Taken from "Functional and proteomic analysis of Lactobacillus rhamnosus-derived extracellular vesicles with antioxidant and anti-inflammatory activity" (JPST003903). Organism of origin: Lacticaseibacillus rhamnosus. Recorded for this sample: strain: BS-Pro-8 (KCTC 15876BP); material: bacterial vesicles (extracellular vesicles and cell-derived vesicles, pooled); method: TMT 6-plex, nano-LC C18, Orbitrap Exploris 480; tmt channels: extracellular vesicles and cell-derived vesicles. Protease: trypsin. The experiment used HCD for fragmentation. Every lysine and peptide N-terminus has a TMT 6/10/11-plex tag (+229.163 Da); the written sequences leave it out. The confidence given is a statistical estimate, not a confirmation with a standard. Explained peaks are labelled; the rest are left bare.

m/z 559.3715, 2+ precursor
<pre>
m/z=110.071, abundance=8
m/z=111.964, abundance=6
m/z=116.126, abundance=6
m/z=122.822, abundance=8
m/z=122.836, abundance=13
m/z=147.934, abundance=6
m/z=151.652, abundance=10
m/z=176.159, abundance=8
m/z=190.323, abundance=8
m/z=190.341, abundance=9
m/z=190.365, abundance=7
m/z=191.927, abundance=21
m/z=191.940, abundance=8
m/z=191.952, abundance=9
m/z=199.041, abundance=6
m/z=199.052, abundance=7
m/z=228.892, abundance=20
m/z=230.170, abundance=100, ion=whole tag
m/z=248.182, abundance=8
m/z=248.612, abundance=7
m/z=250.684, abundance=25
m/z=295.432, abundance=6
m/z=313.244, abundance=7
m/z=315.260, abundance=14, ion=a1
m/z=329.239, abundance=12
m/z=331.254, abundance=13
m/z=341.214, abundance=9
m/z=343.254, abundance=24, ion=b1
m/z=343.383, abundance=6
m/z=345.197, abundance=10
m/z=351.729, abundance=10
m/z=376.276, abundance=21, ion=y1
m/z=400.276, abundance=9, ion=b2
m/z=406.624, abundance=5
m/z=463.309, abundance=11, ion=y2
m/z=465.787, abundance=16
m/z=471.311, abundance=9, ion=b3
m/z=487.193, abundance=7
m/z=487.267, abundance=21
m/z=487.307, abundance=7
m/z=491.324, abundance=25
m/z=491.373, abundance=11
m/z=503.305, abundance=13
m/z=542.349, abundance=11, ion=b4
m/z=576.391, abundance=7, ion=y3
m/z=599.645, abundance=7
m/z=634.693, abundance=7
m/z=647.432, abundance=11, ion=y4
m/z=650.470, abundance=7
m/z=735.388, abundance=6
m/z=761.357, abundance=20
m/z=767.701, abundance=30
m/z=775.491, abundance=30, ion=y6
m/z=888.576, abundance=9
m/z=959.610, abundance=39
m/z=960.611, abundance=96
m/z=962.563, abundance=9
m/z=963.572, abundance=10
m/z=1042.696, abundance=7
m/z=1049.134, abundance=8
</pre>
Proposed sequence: LGAALSK
Probability correct: 99%
Chemical formula: C45[13C]8H94N10[15N]2O13; Theoretical neutral mass: 1116.7272 Da; Precursor error: +1.1 ppm; Intensity explained: 28%; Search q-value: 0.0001; From protein: DNA repair protein RecN (recN, A0AB74IE63); Residues: 364-370